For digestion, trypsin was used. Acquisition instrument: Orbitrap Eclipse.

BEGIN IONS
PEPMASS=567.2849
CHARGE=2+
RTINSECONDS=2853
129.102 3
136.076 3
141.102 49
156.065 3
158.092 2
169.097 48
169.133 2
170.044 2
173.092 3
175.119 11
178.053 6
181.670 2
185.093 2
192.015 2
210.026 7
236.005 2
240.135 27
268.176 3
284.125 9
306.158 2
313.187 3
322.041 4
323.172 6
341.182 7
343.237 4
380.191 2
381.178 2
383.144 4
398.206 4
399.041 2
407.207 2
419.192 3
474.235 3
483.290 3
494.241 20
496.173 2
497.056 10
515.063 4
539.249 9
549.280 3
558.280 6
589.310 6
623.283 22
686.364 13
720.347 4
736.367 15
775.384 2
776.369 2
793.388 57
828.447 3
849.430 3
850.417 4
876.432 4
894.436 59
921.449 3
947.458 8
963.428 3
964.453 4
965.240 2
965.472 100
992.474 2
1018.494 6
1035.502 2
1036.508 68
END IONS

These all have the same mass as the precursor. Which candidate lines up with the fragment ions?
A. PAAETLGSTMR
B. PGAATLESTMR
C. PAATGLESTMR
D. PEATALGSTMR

C fits best. Per candidate, the matched b and y ions number 9 for A, 8 for B, 14 for C and 5 for D.

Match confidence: confident, 99%
Labelled peaks: 175.119 y1, 306.158 y2, 407.207 y3, 494.241 y4, 623.283 y5, 736.367 y6, 793.388 y7, 894.436 y8, 965.472 y9, 1036.508 y10, 169.097 b2, 240.135 b3, 341.182 b4, 398.206 b5, 158.092 y1-NH3, 775.384 y7-H2O, 876.432 y8-H2O, 947.458 y9-H2O, 474.235 y9-H2O^2+, 1018.494 y10-H2O, 323.172 b4-H2O, 380.191 b5-H2O, 141.102 a2, 313.187 a4, 558.280 prec-H2O^2+, 173.092 internal AT